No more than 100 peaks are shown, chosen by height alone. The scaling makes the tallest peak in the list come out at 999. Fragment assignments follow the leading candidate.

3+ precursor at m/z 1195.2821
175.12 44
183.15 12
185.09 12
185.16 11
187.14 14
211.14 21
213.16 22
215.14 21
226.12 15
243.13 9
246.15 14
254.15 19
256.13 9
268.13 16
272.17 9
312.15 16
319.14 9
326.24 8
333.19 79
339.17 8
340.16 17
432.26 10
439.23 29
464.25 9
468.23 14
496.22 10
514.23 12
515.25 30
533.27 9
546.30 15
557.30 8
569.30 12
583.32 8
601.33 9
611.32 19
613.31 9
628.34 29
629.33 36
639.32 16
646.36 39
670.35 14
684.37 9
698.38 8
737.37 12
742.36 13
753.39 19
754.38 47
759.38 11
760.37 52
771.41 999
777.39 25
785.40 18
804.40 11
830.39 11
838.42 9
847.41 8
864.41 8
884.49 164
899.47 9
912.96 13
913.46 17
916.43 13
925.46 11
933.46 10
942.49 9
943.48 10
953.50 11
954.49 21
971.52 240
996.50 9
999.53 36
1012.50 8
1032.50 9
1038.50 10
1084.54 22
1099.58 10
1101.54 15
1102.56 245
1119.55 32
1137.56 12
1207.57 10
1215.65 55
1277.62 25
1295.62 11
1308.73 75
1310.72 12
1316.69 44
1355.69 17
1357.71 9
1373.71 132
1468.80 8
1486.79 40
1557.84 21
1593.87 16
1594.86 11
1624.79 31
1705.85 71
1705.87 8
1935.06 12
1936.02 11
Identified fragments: y1 = 175.12; y2 = 246.15; y3 = 333.19; y5 = 546.30; y7 = 771.41; y8 = 884.49; y9 = 971.52; y10 = 1102.56; y11 = 1215.65; y12 = 1316.69; y13 = 1373.71; y14 = 1486.79; y15 = 1557.84; b2 = 215.14; b5 = 533.27; b6 = 646.36; b7 = 777.39; b10 = 1038.50; b11 = 1137.56; b13 = 1295.62; b16 = 1624.79; y7-H2O = 753.39; y7-NH3 = 754.38; y9-NH3 = 954.49; y10-H2O = 1084.54; y13-H2O = 1355.69; y14-H2O = 1468.80; b6-H2O = 628.34; b6-NH3 = 629.33; b7-H2O = 759.38; b7-NH3 = 760.37; b8-NH3 = 847.41; b9-H2O = 933.46; b11-H2O = 1119.55; b12-NH3 = 1207.57; b13-H2O = 1277.62; b17-H2O = 1705.85; a2 = 187.14; int(IP-CO) = 183.15; int(IP) = 211.14; int(PQ) = 226.12; int(FGN) = 319.14; int(PQN) = 340.16; int(PQNV) = 439.23
Sequence: TLFGNLMSSSVSALDTVTTTALGTLMSIPQNVSAR (confidence 99%)
Modifications: none | Precursor mass error: -0.8 ppm | Backbone bonds with an ion: 21 of 34 | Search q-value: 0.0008 | From protein: Kinesin-like protein KIF11 (LOC113839111, A0A9J7HDL4) | Position in protein: 565-599 | Taxon: Cricetulus griseus | Order not fixed by the main ion series: T1-L2, F3-N5, S12-A13, L14-T16, V17-T20, P29-Q30, N31-V32

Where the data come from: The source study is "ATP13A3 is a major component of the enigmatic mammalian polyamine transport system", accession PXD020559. The sample was prepared from Cricetulus griseus. Experimental condition: strain: CHO cells; material: cells; extract: membrane fraction. The enzyme used for digestion was trypsin. The spectra were recorded on Q Exactive HF. Processing: isotope clusters collapsed and converted to charge 1; other peaks left as measured.